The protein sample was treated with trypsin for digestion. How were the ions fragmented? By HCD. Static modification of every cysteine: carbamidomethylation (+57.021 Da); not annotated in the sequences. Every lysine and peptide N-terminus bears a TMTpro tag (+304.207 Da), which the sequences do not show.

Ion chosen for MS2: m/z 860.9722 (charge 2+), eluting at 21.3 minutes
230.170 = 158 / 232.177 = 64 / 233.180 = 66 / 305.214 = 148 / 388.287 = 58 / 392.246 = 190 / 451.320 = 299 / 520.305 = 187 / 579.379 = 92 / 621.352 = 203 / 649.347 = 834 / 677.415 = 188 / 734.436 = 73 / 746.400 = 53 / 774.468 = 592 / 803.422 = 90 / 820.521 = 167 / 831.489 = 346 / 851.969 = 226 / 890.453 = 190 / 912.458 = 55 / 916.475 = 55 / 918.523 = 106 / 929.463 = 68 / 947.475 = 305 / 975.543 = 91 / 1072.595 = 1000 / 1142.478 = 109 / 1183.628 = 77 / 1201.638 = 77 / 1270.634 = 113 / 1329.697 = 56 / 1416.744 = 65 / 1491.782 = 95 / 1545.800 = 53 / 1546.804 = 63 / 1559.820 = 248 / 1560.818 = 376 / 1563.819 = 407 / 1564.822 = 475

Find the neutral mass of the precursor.
1719.930 Da, the result of (m/z minus 1.00728) times 2.

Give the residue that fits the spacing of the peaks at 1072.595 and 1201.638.
Gap of 129.043 observed, consistent with residue mass 129.043 for glutamate (E).

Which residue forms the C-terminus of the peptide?
Lysine, symbol K.

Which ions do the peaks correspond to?
- 451.320: y1 +K
- 677.415: y3 +PE
- 774.468: y4 +P
- 831.489: y5 +G
- 918.523: y6 +S
- 975.543: y7 +G
- 1072.595: y8 +P
- 1201.638: y9 +E
- 1329.697: y10 +Q
- 392.246: b1 +S
- 520.305: b2 +Q
- 649.347: b3 +E
- 746.400: b4 +P
- 803.422: b5 +G
- 890.453: b6 +S
- 947.475: b7 +G
- 1270.634: b10 +PPE
- 1183.628: y9-H2O
- 929.463: b7-H2O
- 621.352: a3
- 851.969: p-H2O^2
- 305.214: whole tag

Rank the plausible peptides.
SQEPGSGPPEK - 0.99

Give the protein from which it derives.
Somatostatin receptor type 3 (Sstr3, P30935), residues 346 to 356.

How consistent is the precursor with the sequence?
The calculated m/z comes out at 860.9717, for an error of +0.6 ppm.

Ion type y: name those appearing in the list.
y1, y3, y4, y5, y6, y7, y8, y9 and y10.

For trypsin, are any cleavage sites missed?
The peptide contains none.